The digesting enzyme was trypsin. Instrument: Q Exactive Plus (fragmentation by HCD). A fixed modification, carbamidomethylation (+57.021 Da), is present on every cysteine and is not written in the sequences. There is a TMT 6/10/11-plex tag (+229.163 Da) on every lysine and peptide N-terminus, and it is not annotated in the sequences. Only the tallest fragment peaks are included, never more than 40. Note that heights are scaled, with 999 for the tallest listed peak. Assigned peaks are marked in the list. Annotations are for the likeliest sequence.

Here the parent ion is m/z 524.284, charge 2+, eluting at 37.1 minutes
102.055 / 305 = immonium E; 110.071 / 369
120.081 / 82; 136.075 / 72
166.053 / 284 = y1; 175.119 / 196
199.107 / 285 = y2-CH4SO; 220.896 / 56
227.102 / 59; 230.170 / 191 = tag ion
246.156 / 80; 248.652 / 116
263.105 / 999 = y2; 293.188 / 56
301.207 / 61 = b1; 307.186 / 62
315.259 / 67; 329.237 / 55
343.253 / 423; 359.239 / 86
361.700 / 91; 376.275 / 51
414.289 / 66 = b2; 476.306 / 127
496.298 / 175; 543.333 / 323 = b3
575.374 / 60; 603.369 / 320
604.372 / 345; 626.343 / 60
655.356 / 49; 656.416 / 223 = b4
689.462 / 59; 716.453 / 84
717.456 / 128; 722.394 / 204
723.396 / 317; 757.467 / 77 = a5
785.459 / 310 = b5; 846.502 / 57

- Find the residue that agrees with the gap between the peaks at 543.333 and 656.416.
  Spacing 113.083 -> leucine or isoleucine (L/I), residue mass 113.084.

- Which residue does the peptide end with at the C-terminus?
  The residue is methionine (M).

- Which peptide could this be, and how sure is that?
  ALEIEPM(ox) (prob. 99%)

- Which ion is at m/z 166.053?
  Peak m/z 166.053 -> y1: the last residue (M), charge 1+.

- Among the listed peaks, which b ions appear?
  b1, b2, b3, b4 and b5.

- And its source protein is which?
  Tetratricopeptide repeat protein (DQK91_19610, A0A6P1ZFD9), residues 154 to 160.

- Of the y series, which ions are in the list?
  y1 and y2.